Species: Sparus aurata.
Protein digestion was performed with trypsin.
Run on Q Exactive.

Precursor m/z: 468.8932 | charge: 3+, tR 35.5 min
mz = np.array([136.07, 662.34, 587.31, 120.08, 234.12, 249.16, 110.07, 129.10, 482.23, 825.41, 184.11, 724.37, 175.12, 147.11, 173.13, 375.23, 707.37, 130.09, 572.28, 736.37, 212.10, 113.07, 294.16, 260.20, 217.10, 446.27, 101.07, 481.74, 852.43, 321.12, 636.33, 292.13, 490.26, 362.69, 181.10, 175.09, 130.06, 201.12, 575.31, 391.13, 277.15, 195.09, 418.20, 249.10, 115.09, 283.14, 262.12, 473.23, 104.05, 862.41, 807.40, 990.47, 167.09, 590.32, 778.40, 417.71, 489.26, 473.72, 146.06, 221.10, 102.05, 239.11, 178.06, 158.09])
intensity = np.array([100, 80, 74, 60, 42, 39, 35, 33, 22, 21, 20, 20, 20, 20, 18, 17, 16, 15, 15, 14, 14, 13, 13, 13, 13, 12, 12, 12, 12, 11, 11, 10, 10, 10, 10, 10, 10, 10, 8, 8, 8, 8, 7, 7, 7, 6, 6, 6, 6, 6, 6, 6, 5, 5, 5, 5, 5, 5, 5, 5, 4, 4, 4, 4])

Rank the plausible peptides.
NFYQQHPDVTR
Estimated confidence: 0.99

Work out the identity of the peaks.
101.07 [Imm-Q], 110.07 [Imm-H], 120.08 [Imm-F], 136.07 [Imm-Y], 158.09 [y(1)-17], 173.13 [int. VT-28], 175.12 [y(1)], 201.12 [int. VT], 234.12 [a(2)], 262.12 [b(2)], 292.13 [int. YQ], 294.16 [y(5)^2], 362.69 [y(6)^2], 375.23 [y(3)], 417.71 [y(7)-18^2], 418.20 [y(7)-17^2], 473.23 [y(4)-17], 481.74 [y(8)-18^2], 482.23 [y(8)-17^2], 490.26 [y(4)], 572.28 [y(9)^2], 587.31 [y(5)], 724.37 [y(6)], 852.43 [y(7)]
Probably mixed in: LYSESLAR [z=2] - 277.15 [b(2)], 446.27 [y(4)], 575.31 [y(5)], 662.34 [y(6)], 825.41 [y(7)]